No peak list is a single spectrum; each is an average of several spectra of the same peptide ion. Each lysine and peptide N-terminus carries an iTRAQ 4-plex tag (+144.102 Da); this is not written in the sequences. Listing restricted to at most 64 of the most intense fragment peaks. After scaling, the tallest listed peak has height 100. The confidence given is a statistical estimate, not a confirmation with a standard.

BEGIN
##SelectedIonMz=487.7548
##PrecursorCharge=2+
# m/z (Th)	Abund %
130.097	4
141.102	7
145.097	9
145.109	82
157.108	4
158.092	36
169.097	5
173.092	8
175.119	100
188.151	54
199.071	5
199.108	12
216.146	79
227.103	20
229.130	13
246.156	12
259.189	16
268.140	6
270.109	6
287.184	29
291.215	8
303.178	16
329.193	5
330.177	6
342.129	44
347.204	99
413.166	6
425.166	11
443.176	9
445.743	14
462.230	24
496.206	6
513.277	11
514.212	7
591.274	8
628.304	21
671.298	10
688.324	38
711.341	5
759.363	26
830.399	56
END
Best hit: AAPEDTAR
Confidence: secure
Elemental formula: C37[13C]3H67N12[15N]O15
Monoisotopic mass: 973.4951 Da
Share of listed intensity explained: 86%
Order not shown by the fragments: none
Peaks accounted for:
141.102 → internal-AP-CO
145.097 → internal-TA-CO
145.109 → whole tag
157.108 → y1-H2O
158.092 → y1-NH3
169.097 → internal-AP
173.092 → internal-TA
175.119 → y1
188.151 → a1
199.108 → internal-PE-CO
216.146 → b1
227.103 → internal-PE
229.130 → y2-NH3
246.156 → y2
259.189 → a2
287.184 → b2
329.193 → y3-H2O
330.177 → y3-NH3
342.129 → internal-PED
347.204 → y3
413.166 → internal-APED
443.176 → internal-PEDT
462.230 → y4
513.277 → b4
514.212 → internal-PEDTA
591.274 → y5
628.304 → b5
671.298 → y6-NH3
688.324 → y6
711.341 → b6-H2O
759.363 → y7

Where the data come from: Sample organism: Arabidopsis thaliana. Fragmentation was done with HCD.